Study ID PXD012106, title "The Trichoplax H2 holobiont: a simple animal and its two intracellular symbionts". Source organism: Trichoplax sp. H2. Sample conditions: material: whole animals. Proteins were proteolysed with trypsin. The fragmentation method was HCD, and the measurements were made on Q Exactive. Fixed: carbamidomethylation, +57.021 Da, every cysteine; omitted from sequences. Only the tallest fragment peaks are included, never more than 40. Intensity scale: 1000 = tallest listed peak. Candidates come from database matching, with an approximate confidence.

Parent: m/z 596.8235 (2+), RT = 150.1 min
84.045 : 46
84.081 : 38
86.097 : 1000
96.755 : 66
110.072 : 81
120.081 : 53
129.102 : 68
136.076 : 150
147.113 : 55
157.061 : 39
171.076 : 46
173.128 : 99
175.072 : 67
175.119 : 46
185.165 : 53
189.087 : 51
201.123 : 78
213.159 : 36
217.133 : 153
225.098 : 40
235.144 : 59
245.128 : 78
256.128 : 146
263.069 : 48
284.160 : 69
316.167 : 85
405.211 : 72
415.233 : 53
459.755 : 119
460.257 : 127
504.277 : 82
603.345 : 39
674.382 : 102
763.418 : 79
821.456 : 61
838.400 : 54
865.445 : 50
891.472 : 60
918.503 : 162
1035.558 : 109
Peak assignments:
y1+ +K: 147.113
y7+: 763.418
y8+ +Q: 891.472
b2+ +ST: 189.087
y1-H2O+: 129.102
b2-H2O+: 171.076
b3-H2O+: 284.160
imm(Q-NH3): 84.045
imm(K-NH3): 84.081
imm(L/I): 86.097
Candidates:
  STIQDSLSTLK - probable
Mods: none
Chemical formula: C50H89N13O20
Monoisotopic mass: 1191.6347 Da
Error: -1.9 ppm
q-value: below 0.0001
Protein match: Otoancorin (TRIADDRAFT_63601, B3RMR4)
Precursor neutral mass: 1191.632 Da
Probably co-isolated: SSVPFAVVGSNK, 2+, precursor 596.32. Ions: b2+ 175.072, y4+ 405.211, y5+ 504.277, y6+ 603.345, y7+ 674.382, y8+ 821.456, y9+ 918.503